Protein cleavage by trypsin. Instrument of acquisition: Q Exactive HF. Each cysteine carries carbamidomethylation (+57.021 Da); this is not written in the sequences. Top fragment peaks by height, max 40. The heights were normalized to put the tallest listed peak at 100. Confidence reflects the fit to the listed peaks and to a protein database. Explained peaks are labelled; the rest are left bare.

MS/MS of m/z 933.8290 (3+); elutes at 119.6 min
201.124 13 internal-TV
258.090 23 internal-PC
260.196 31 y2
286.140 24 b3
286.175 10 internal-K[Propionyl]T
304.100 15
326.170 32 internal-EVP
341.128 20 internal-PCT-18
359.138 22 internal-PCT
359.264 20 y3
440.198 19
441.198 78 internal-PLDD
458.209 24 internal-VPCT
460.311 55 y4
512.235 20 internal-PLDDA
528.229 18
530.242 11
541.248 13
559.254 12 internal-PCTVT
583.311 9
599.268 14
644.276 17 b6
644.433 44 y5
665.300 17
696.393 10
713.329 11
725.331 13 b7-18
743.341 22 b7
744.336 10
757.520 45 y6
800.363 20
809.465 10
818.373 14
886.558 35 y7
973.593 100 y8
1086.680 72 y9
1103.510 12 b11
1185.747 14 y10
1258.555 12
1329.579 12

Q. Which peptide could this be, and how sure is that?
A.
1. GEVPCTVTTASPLDDAVLSELK[Propionyl]TVLK | 0.90

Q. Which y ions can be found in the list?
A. y2, y3, y4, y5, y6, y7, y8, y9 and y10.

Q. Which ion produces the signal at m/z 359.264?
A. m/z: 359.264 | Ion: y3 | Description: the last 3 residues (VLK), charge 1+